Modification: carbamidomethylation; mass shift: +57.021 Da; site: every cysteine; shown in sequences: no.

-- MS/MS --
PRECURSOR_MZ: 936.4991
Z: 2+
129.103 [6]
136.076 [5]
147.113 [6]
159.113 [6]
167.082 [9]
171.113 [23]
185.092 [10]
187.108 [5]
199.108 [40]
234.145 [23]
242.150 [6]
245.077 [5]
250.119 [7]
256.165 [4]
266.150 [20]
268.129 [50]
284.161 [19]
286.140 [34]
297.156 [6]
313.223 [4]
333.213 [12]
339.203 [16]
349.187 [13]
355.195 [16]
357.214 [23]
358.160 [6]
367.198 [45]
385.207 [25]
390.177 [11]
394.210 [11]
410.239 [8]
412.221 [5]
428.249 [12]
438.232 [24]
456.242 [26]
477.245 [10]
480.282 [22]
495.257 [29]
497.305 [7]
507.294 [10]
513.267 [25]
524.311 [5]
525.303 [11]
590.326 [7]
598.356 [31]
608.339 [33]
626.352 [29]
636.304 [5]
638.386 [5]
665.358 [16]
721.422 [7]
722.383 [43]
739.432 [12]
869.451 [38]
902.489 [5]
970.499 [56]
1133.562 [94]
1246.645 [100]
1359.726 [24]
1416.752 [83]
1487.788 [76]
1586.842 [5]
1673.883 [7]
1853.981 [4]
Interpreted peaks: y1-18 at 129.103, imm(Y) at 136.076, y1 at 147.113, internal SV-28 at 159.113, internal PS-18 at 167.082, a2 at 171.113, internal PS at 185.092, internal SV at 187.108, b2 at 199.108, y2 at 234.145, internal AGI at 242.150, internal PSV-18 at 266.150, b3-18 at 268.129, internal PSV at 284.161, b3 at 286.140, y3 at 333.213, internal PSVA at 355.195, a4 at 357.214, b4-18 at 367.198, b4 at 385.207, internal FGGQ at 390.177, internal PSVAG at 412.221, a5 at 428.249, b5-18 at 438.232, b5 at 456.242, y4 at 480.282, b6-18 at 495.257, b6 at 513.267, internal PSVAGI at 525.303, y5-18 at 590.326, a7 at 598.356, y5 at 608.339, b7 at 626.352, y6 at 665.358, b8-18 at 721.422, y7 at 722.383, b8 at 739.432, y8 at 869.451, y9 at 970.499, y10 at 1133.562, y11 at 1246.645, y12 at 1359.726, y13 at 1416.752, y14 at 1487.788, y16 at 1673.883
Top candidate: TPSVAGIIYTFGGQFVSK - 0.99
PTMs: none | Chemical formula: C88H134N20O25 | Calculated mass: 1870.9829 Da | Explained intensity: 90% | Backbone bonds with an ion: 16 of 17 | Protein's organism: Verticillium dahliae | Measured neutral mass: 1870.984 Da | Order taken from the database: T1-P2

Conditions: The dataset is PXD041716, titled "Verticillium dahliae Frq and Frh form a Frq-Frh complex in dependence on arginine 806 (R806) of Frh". The sample derives from Verticillium dahliae JR2. Conditions of this sample: strain: JR2; material: mycelium; medium: simulated xylem medium; time: 2 days; extract: GFP pull-down eluate. Proteolysis was carried out with trypsin. MS used: Q Exactive HF. Fragments with a clear isotope pattern were recalculated as singly charged ions.